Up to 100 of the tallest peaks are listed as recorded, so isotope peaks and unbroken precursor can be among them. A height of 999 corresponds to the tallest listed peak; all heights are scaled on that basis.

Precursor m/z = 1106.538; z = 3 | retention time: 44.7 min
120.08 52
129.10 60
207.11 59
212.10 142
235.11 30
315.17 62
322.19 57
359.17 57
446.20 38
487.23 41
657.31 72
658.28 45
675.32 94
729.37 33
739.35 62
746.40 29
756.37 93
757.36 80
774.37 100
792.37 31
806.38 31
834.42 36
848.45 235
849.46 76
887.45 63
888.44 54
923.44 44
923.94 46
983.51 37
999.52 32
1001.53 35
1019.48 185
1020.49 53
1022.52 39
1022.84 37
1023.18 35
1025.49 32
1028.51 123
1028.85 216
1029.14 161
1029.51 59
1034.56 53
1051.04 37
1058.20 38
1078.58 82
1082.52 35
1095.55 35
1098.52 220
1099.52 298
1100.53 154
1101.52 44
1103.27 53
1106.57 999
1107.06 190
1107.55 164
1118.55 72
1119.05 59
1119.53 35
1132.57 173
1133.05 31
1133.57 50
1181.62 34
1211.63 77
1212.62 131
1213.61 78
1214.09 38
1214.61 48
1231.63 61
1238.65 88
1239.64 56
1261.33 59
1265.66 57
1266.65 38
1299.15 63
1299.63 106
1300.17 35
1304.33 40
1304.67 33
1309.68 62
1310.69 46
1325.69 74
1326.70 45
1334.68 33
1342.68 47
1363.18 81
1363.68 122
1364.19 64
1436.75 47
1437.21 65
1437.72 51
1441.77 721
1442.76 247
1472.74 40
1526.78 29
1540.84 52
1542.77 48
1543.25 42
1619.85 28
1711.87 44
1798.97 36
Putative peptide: FSPNFGAGIYYHTDKFYAGFSVPNFLETK
Estimated confidence: high
PTMs: none; Chemical formula: C160H217N35O43; Monoisotopic mass: 3316.5870 Da; Explained intensity: 23%; Cleavages seen: 15 of 28; Protein: Putative membrane protein (Celly_0086, F0RFW1)
Peaks accounted for:
ion	m/z
imm. F	120.08
y1-H2O	129.10
a2	207.11
b2	235.11
int(PNF)	359.17
b4	446.20
int(PNFGA)	487.23
y7	848.45
y7 13C	849.46
b16++	923.44
b16++ 13C	923.94
y27+++	1028.51
y27+++ 13C	1028.85
y9	1034.56
y18++	1051.04
y19++	1132.57
y10	1181.62
y20++	1214.09
y11	1238.65
y22++	1299.15
y12	1309.68
y12 13C	1310.69
y23++	1334.68
y24++	1363.18
y24++ 13C	1363.68
y24++ 13C2	1364.19
y13	1472.74
y14	1619.85

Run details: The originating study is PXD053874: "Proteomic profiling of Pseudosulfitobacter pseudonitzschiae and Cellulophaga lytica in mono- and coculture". Species in the dataset: Cellulophaga lytica and Pseudosulfitobacter pseudonitzschiae. Sample conditions: material: cells from agar colonies; medium: RMAR agar (1.2% agar). The proteins underwent trypsin digestion. Instrument: Orbitrap Exploris 480 (fragmentation by HCD).